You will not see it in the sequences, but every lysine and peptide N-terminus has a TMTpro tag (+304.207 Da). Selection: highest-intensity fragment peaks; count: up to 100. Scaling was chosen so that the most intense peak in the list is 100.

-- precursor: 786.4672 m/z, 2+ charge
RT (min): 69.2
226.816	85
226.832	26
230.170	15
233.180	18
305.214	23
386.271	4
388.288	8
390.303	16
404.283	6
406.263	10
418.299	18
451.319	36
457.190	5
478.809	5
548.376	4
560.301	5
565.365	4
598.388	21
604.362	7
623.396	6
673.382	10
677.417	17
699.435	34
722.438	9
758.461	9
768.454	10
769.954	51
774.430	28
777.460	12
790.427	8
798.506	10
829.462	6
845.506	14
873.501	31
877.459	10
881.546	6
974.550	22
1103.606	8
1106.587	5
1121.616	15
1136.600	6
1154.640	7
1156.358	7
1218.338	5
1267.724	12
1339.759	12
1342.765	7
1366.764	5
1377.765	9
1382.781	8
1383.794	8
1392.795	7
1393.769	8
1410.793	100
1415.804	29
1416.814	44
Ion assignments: {"y1": 451.319, "y2": 598.388, "y3": 699.435, "y4": 798.506, "y8": 1154.640, "b1": 418.299, "b4": 673.382, "b5": 774.430, "b6": 873.501, "b7": 974.550, "b8": 1121.616, "y5-H2O": 881.546, "b8-H2O": 1103.606, "a1": 390.303, "a6": 845.506, "precursor-H2O(2+)": 777.460, "cleaved tag": 305.214}
Putative peptide: IN(-nh3)GTTVTFK (0.70)
Neutral mass: 1570.920 Da

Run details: The peptides come from proteins digested with trypsin. The instrument in this experiment was Orbitrap Fusion Lumos.